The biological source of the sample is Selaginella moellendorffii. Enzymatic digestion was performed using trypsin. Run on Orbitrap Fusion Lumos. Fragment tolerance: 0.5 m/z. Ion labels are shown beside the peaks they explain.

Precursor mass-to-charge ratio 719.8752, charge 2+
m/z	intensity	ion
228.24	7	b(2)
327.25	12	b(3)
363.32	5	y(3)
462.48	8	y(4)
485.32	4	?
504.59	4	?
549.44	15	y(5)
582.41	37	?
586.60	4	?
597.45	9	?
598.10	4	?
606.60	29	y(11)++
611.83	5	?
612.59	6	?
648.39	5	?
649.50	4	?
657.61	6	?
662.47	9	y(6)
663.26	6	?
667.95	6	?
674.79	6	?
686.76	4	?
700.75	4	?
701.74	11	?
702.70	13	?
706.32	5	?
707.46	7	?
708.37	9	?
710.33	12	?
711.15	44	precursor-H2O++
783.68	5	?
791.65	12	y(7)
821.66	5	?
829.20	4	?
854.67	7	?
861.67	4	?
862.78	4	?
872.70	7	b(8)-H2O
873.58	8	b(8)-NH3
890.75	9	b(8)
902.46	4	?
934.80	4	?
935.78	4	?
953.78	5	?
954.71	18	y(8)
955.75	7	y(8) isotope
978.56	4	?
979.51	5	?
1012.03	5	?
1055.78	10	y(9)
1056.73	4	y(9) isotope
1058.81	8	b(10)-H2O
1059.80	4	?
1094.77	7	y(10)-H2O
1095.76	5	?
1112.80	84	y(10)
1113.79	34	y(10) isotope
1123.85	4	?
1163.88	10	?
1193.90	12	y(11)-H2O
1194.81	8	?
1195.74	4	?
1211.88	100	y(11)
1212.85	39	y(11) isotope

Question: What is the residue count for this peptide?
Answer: Length: 13 residues.

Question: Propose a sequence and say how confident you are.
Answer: NIVGTYELSVTDK [high, 99%]

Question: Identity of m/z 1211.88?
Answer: The ion observed at m/z 1211.88 is y(11). It represents the last 11 residues (VGTYELSVTDK), charge 1+.

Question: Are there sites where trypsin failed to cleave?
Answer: Zero missed sites.

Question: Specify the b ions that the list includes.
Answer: b2, b3 and b8.